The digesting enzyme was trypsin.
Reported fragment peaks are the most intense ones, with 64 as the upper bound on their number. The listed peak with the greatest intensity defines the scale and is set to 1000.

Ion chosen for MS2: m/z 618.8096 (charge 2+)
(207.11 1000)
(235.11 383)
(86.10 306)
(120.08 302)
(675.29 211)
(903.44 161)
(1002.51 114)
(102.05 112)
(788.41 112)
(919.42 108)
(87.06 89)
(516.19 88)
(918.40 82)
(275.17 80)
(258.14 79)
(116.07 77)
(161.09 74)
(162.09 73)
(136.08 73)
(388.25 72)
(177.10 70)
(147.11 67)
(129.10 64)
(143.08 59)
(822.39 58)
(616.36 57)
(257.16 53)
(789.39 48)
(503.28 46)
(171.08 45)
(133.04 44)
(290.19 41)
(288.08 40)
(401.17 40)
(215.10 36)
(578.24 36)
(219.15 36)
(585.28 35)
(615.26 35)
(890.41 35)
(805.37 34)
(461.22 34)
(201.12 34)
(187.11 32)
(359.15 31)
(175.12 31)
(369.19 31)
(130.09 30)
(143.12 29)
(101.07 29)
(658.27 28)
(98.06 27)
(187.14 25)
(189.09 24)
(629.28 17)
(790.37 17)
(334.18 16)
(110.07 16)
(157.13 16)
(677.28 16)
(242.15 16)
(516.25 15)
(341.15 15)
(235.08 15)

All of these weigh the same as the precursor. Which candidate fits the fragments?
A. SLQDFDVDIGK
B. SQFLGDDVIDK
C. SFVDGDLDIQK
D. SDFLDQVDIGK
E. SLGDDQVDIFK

Answer: C
Matching b and y ions: 3 for A, 1 for B, 10 for C, 3 for D and 3 for E.

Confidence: 99%
Assigned peaks: 207.11 (a2), 235.11 (b2), 86.10 (imm L/I), 120.08 (imm F), 903.44 (y8), 1002.51 (y9), 788.41 (y7), 275.17 (y2), 258.14 (y2-NH3), 388.25 (y3), 147.11 (y1), 129.10 (y1-H2O), 616.36 (y5), 257.16 (y2-H2O), 503.28 (y4), 288.08 (internal DGD), 401.17 (internal DGDL), 215.10 (internal VD), 187.11 (internal VD-CO), 130.09 (y1-NH3), 101.07 (imm Q), 334.18 (b3), 242.15 (internal IQ)